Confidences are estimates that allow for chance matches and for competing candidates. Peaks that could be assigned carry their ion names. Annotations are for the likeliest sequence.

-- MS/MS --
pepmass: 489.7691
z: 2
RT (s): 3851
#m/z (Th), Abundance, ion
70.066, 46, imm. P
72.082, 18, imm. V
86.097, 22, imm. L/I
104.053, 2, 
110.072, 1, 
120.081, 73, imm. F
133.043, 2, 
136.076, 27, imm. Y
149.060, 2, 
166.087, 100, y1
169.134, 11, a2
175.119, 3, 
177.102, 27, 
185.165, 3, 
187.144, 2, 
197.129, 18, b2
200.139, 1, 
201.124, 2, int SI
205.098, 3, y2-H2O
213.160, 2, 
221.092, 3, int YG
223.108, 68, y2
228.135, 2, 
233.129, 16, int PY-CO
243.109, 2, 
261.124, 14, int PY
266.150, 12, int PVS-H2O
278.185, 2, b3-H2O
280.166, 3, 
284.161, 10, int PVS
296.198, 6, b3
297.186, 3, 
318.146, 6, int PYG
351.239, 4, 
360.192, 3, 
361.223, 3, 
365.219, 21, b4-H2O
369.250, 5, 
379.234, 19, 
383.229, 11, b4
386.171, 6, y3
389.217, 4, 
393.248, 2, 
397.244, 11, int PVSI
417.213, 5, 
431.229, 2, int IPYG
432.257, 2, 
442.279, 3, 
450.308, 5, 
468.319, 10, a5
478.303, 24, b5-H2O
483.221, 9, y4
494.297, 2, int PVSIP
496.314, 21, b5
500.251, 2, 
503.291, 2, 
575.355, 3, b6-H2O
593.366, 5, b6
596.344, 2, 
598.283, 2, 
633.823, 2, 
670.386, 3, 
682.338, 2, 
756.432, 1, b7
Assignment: VPVSIPYGF
Estimated probability: 99%
Theoretical neutral mass: 977.5222 Da
Backbone bonds with an ion: 7 of 8
Protein match: Alanine racemase (dadX, A0A6L9JLZ7)
Location: 354-362
Protein's organism: Photorhabdus laumondii
Measured neutral mass: 977.524 Da
Order not shown by the fragments: V1-P2

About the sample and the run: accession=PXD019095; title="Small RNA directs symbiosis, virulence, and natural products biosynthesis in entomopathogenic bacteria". Source species: Photorhabdus laumondii. Enzyme used for proteolysis: trypsin. The instrument in this experiment was Q Exactive.